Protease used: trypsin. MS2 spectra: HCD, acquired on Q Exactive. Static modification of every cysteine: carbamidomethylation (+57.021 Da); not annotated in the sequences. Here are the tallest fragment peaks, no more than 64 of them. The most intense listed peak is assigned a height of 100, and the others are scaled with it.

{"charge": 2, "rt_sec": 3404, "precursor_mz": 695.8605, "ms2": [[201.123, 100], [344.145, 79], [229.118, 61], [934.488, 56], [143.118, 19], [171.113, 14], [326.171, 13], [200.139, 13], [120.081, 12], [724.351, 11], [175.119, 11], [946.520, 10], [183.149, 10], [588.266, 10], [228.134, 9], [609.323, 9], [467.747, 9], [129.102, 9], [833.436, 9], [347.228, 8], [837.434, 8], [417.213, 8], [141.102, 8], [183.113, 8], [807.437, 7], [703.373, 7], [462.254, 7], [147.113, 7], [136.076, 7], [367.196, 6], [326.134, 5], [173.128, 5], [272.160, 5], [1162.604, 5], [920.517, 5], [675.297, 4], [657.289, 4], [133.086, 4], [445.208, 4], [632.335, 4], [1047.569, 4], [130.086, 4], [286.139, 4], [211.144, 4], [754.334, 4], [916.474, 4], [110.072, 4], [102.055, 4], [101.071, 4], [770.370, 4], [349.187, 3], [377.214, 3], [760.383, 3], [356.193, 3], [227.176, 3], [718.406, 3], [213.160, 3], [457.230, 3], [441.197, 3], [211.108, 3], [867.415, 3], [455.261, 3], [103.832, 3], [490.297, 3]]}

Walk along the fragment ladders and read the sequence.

Neutral precursor mass: 1389.706 Da, from m/z 695.8605 at charge 2+.

y series, C-terminal end first, starting from the mass of water plus a proton (19.018):
y1 147.113: +128.095 = K
y3 347.228: +200.115 = possibly L/I + S, or T + V (order not shown)
y4 462.254: +115.026 = D
y5 609.323: +147.069 = F
y6 724.351: +115.028 = D
y7 837.434: +113.083 = L/I
y8 934.488: +97.054 = P
y9 1047.569: +113.081 = L/I
y10 1162.604: +115.035 = D
Remaining mass between the last y ion and MH+: 228.11 = possibly D + L/I, or E + V, or M + P (order not shown)

The b series is read from the N-terminus and starts from a proton (1.007):
b2 229.118: +228.111 = possibly D + L/I, or E + V, or M + P (order not shown)
b3 344.145: +115.027 = D
b4 457.230: +113.085 = L/I

Putting the steps together: {228.111}DLPLDFD{200.115}K. This is not a full sequence. Mass does not tell L from I, so L stands for either.

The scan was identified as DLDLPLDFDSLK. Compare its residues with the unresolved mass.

DL weighs 228.111, for the gap of 228.111.
SL weighs 200.116, for the gap of 200.115.
Calculated mass 1389.703 Da; observed 1389.706 Da.

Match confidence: confident, 99%
Peak identities: 120.081 [immonium F] | 129.102 [y1-H2O+] | 130.086 [y1-NH3+] | 147.113 [y1+] | 183.149 [LP-CO internal] | 201.123 [a2+] | 211.108 [b2-H2O+] | 211.144 [LP internal] | 229.118 [b2+] | 326.134 [b3-H2O+] | 326.171 [DLP internal] | 344.145 [b3+] | 347.228 [y3+] | 457.230 [b4+] | 462.254 [y4+] | 467.747 [y8++] | 588.266 [PLDFD internal] | 609.323 [y5+] | 675.297 [PLDFDS internal] | 724.351 [y6+] | 837.434 [y7+] | 916.474 [y8-H2O+] | 934.488 [y8+] | 1047.569 [y9+] | 1162.604 [y10+]